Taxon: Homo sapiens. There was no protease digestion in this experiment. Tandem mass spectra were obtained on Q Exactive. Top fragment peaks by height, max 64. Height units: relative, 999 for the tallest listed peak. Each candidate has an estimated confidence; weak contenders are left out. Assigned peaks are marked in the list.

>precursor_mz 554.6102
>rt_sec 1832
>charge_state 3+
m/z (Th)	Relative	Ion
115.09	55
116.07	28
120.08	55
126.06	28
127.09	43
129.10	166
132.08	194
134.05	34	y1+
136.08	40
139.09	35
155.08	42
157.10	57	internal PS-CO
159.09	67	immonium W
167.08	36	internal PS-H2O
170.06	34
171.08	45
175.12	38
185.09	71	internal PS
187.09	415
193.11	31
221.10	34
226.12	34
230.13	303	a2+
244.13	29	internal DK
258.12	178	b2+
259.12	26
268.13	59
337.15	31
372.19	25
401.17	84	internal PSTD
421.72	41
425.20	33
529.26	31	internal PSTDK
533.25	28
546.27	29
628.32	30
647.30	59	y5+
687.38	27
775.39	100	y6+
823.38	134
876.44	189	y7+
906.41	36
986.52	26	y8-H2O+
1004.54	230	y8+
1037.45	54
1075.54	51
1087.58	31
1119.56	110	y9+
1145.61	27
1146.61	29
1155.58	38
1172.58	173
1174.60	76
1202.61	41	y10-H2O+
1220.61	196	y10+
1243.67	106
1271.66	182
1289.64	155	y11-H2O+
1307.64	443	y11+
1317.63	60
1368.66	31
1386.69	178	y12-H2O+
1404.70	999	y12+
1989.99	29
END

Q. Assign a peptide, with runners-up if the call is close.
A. AWPSTDKTKREEVD (98%)

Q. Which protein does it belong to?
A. Amelogenin, X isoform (AMELX, Q99217), residues 178 to 191.

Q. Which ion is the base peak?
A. Ion y12+ is the peak at m/z 1404.70: the last 12 residues (PSTDKTKREEVD), charge 1+.

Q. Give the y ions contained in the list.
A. y1, y5, y6, y7, y8, y9, y10, y11 and y12.